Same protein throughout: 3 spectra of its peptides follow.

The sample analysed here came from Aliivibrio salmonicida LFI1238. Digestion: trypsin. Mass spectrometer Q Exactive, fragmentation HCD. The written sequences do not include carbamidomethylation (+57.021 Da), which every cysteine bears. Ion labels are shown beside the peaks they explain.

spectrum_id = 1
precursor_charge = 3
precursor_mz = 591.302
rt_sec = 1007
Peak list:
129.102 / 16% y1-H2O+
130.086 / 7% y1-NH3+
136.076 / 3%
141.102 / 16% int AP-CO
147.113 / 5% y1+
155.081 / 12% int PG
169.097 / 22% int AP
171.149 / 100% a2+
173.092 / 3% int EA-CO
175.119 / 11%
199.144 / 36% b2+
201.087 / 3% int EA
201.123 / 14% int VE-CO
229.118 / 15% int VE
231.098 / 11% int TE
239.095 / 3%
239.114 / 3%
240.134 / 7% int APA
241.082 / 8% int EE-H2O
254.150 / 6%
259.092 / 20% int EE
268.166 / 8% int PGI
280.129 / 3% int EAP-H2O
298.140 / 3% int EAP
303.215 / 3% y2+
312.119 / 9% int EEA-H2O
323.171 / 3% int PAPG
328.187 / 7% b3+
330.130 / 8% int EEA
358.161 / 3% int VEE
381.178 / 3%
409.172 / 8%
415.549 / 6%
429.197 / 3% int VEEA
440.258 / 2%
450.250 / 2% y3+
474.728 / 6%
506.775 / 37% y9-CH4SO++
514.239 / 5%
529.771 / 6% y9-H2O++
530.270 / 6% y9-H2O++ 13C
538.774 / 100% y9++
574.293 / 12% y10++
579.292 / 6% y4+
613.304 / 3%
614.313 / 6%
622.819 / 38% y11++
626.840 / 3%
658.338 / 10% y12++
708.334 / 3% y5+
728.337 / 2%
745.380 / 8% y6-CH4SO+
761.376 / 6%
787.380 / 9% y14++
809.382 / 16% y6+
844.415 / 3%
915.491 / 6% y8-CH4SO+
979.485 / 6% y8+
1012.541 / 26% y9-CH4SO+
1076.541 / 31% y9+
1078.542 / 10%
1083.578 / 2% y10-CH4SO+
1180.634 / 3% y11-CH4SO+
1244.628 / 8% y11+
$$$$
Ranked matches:
1. VVEEAPAPGITEEM(+15.99)RK (0.99)

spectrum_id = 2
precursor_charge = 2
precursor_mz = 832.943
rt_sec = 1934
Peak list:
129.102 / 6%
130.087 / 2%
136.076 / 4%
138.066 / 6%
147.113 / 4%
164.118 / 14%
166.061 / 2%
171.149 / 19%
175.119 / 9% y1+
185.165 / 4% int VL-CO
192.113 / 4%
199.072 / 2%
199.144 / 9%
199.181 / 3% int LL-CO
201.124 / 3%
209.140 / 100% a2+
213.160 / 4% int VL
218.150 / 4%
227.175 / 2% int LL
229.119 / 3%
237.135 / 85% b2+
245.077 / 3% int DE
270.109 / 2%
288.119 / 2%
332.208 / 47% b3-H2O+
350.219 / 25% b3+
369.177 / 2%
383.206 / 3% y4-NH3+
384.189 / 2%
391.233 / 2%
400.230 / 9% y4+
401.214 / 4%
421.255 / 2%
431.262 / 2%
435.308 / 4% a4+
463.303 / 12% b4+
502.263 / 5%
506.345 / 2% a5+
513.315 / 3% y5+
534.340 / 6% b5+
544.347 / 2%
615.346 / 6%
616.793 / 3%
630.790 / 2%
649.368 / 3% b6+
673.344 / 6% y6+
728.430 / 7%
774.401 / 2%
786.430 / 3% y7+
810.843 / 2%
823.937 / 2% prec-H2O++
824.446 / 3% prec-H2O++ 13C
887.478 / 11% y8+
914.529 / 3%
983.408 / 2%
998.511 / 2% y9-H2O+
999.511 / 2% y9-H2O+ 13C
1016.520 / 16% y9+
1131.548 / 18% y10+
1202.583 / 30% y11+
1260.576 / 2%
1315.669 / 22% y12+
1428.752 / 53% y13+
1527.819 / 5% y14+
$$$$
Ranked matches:
1. HVLLADETICIGPAR (0.99)

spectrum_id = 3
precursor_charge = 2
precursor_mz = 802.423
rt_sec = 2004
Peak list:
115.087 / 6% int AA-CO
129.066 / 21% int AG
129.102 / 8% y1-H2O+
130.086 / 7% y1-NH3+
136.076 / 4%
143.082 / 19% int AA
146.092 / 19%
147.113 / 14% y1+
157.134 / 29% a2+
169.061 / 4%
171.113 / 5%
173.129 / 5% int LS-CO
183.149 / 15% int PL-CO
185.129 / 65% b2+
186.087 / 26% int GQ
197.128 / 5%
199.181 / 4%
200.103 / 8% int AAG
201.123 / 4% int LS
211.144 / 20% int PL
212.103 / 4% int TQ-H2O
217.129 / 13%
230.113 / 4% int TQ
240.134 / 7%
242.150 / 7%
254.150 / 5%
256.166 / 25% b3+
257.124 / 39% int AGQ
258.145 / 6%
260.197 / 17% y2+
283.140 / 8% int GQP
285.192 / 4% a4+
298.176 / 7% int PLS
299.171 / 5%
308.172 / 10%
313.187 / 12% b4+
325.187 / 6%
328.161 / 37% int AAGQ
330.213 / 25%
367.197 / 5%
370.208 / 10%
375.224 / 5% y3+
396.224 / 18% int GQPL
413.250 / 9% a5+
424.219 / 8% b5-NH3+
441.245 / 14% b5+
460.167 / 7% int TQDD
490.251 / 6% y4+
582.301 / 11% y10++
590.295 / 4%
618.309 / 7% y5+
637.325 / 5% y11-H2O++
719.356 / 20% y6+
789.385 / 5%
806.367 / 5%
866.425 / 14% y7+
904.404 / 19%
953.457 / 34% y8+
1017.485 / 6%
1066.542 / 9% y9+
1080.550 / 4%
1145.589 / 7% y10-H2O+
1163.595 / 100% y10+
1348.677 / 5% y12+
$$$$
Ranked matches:
1. IAAGQPLSFTQDDIK (0.99)

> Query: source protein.
Biotin carboxylase (accC, B6ENA2).

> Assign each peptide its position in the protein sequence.
HVLLADETICIGPAR (41-55), VVEEAPAPGITEEMRK (239-254), IAAGQPLSFTQDDIK (315-329).

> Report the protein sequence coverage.
Together they cover 46 out of 447 residues (10%).